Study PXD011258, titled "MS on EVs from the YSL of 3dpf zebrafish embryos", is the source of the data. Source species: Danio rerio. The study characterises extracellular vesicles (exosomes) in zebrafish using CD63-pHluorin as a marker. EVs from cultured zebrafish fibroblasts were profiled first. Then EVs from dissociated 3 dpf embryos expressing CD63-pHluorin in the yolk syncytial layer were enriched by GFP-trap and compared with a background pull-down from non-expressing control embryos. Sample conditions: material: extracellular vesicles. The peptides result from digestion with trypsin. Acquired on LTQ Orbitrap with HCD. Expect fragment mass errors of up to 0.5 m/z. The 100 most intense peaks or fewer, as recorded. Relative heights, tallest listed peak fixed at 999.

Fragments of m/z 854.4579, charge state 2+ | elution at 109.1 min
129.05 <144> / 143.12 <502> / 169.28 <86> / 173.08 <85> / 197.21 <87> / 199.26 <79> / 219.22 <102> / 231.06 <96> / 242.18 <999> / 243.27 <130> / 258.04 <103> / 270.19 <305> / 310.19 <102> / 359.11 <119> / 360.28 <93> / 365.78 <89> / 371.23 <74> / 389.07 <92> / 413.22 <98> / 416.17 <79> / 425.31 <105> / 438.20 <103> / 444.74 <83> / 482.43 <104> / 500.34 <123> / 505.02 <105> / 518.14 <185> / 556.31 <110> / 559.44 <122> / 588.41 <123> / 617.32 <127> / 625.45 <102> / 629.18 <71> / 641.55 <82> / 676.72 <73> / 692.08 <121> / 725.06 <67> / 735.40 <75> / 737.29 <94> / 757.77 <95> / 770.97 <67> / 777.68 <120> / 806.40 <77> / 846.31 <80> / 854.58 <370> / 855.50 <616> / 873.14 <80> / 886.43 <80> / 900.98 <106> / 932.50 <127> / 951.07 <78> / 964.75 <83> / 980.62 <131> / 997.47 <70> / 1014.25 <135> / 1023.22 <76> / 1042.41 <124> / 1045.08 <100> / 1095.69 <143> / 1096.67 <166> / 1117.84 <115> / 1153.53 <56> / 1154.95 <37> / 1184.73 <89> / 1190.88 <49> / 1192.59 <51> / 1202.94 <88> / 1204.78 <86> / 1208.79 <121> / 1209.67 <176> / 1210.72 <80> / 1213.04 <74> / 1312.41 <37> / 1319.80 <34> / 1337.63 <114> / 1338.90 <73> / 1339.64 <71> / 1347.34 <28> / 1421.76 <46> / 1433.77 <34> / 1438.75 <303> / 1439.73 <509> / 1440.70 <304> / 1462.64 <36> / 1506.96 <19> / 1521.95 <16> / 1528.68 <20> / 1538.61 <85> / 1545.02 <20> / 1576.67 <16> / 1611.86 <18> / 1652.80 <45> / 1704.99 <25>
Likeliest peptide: [+57.0215]-LVTELDTYVVEIEK (prob. 65%)
Observed mass: 1706.901 Da
Peaks accounted for: 389.07 -> y3; 518.14 -> y4; 617.32 -> y5; 980.62 -> y8; 1095.69 -> y9; 1208.79 -> y10; 1337.63 -> y11; 1438.75 -> y12; 270.19 -> b2; 500.34 -> b4; 129.05 -> y1-H2O; 1421.76 -> y12-NH3; 482.43 -> b4-H2O; 143.12 -> a1; 242.18 -> a2; 846.31 -> prec-NH3^2